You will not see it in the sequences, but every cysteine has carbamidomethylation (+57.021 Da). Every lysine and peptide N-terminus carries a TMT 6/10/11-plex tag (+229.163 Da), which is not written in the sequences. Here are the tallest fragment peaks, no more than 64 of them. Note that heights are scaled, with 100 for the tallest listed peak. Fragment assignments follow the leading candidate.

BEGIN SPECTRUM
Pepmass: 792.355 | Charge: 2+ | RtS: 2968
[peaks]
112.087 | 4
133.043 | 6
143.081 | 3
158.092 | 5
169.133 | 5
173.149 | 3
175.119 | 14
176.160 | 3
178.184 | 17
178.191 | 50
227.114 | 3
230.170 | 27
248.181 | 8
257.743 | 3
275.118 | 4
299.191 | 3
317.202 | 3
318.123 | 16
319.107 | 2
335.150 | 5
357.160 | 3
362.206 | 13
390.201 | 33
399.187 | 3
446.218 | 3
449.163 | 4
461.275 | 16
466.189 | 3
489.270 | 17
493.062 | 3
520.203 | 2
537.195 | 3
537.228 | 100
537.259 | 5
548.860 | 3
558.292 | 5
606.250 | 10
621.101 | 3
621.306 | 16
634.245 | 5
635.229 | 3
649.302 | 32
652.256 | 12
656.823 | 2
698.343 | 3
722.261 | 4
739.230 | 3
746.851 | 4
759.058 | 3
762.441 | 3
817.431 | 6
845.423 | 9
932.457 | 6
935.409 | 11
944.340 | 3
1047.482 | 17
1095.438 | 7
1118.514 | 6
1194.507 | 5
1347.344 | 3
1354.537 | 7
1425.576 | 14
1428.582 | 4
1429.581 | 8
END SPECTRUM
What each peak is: {"y(1)+ +R": 175.119, "y(2)+ +C": 335.150, "y(3)+ +M": 466.189, "y(4)+ +A": 537.228, "y(5)+ +N[+0.9840]": 652.256, "y(8)+ +PVS": 935.409, "y(9)+ +C": 1095.438, "y(10)+ +V": 1194.507, "b(1)+ +C": 390.201, "b(2)+ +V": 489.270, "b(3)+ +C": 649.302, "b(5)+ +PV": 845.423, "b(6)+ +S": 932.457, "b(7)+ +N[+0.9840]": 1047.482, "b(8)+ +A": 1118.514, "y(1)-NH3+": 158.092, "y(2)-NH3+": 318.123, "y(3)-NH3+": 449.163, "y(4)-NH3+": 520.203, "y(5)-NH3+": 635.229, "y(6)-NH3+": 722.261, "a(1)+": 362.206, "a(2)+": 461.275, "a(3)+": 621.306, "a(5)+": 817.431, "int(VCP)": 357.160, "int(PVSN[+0.9840])": 399.187, "Imm-R-NH3": 112.087, "Imm-C(cam)": 133.043, "intact tag": 230.170}
Interpretation: CVCPVSN[+0.9840]AMCR (prob. 99%)
Formula: C59[13C]4H107N18[15N]O20S4; Protein: EGF-containing fibulin-like extracellular matrix protein 1 (EFEMP1, Q12805); Position in protein: 377-387; Organism: Homo sapiens; Residues whose order the peaks leave open: P4-V5

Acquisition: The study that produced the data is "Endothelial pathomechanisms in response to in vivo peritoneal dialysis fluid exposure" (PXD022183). The sample was obtained from Homo sapiens. The peptides result from digestion with trypsin. Data were collected with HCD fragmentation on Q Exactive.